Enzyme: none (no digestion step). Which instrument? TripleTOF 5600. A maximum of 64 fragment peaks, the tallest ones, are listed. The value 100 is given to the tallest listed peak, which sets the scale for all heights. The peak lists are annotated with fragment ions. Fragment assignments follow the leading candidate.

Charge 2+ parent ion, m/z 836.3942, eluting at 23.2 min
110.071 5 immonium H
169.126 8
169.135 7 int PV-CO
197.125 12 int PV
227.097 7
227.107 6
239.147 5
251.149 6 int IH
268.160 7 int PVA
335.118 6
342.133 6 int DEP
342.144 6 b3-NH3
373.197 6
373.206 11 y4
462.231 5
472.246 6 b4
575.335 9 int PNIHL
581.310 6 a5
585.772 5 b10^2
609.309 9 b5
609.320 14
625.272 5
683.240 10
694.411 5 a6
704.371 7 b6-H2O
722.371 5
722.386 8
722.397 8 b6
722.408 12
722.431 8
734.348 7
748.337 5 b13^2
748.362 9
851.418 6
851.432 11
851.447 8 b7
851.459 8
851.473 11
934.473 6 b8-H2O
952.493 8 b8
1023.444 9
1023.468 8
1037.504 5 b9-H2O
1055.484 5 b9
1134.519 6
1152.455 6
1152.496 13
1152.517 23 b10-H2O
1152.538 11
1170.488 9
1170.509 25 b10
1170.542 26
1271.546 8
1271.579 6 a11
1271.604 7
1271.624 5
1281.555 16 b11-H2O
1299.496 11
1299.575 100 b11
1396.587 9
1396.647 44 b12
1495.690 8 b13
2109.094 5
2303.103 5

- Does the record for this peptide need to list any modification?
  The answer is no.

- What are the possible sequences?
  * FPNIHLETCDEPVAS	confident

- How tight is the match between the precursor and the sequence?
  The calculated m/z equals 836.3878; accordingly, the error equals +7.7 ppm.

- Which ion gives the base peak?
  The ion b11 accounts for m/z 1299.575: the first 11 residues (FPNIHLETCDE), charge 1+.